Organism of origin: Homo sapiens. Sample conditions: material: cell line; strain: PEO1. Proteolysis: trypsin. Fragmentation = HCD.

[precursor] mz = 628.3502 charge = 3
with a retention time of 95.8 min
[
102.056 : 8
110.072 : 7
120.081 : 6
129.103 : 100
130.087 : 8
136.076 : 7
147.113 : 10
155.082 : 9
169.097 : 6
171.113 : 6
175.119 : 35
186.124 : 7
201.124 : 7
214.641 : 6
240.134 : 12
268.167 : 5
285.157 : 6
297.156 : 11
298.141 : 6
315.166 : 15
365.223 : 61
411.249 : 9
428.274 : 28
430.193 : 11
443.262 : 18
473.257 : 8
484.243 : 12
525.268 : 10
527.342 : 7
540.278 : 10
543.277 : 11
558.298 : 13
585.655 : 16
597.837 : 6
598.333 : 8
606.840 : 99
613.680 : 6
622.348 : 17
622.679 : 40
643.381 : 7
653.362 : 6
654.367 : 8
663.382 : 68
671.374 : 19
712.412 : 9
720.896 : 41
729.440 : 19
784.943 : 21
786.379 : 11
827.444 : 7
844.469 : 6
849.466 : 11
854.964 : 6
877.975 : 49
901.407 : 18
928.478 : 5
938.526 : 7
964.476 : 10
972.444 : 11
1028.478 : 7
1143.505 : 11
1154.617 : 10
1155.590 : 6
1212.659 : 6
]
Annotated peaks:
606.840: y11++
663.382: y12++
365.223: y6++
877.975: y16++
720.896: y13++
622.679: precursor-NH3+++
175.119: y1
428.274: y3
784.943: y14++
729.440: y6
671.374: b6
443.262: b4
622.348: precursor-H2O+++
585.655: y16+++
315.166: b3
484.243: int(PGLTD)
849.466: y15++
430.193: int(GEKD)
297.156: b3-H2O
1154.617: b11
540.278: b5-H2O
712.412: y6-NH3
155.082: int(PG)
411.249: y3-NH3
598.333: y11-NH3++
102.056: immonium E
473.257: y8++
643.381: a6
527.342: y4
186.124: b2
827.444: y7-NH3
201.124: int(TV)
938.526: b9
844.469: y7
597.837: y11-H2O++
171.113: int(GL)
854.964: b16++
214.641: y3++
169.097: b2-NH3
298.141: b3-NH3
653.362: b6-H2O
268.167: int(IPG)
Candidate: KGEKDIPGLTDTTVPRR
Probability correct: 99%
Chemical formula: C80H139N25O27 | Calculated mass: 1882.0272 Da | Precursor mass error: +0.8 ppm | Intensity explained: 72% | Bond coverage: 12 of 16 | Neutral mass: 1882.029 Da | Residues the ladder does not order: P7-L9, P15-R16